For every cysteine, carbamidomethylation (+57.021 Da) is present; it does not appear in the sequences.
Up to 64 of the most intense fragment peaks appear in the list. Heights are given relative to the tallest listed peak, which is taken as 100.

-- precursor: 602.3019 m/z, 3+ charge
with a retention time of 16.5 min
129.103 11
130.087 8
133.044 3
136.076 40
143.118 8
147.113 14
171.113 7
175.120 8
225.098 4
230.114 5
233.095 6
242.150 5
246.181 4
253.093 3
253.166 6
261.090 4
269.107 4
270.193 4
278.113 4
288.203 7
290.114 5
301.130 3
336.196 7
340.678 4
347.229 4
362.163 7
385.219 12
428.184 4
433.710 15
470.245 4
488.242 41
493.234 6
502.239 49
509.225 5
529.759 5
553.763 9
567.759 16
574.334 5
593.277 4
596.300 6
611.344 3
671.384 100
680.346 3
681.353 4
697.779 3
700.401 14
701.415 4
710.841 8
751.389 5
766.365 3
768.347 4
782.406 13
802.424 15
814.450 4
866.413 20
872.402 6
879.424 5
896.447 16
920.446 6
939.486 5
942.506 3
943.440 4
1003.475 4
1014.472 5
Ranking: {"LRN[Deamidated]GTHADHMPSAAAVR": 0.99}
Precursor error: +2.2 ppm; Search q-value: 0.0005; Organism: Photorhabdus laumondii; Precursor neutral mass: 1803.884 Da
Assignments: 143.118 -> internal AV-CO; 171.113 -> internal AV; 175.120 -> y1; 225.098 -> internal DH-CO; 230.114 -> internal SAA; 242.150 -> internal AAV; 253.093 -> internal DH; 253.166 -> b2-NH3; 269.107 -> internal HM; 270.193 -> b2; 336.196 -> y7 2+; 340.678 -> b6 2+; 385.219 -> b3; 433.710 -> b8 2+; 470.245 -> y9 2+; 493.234 -> b9-H2O 2+; 502.239 -> b9 2+; 567.759 -> b10 2+; 574.334 -> y6; 596.300 -> prec-H2O 3+; 671.384 -> y7; 680.346 -> b6; 710.841 -> y14 2+; 751.389 -> b7; 766.365 -> b15 2+; 768.347 -> y15 2+; 802.424 -> y8; 866.413 -> b8; 939.486 -> y9; 1003.475 -> b9

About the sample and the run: Taxon: Photorhabdus laumondii. The protein sample was treated with trypsin for digestion. The spectra were recorded on Q Exactive.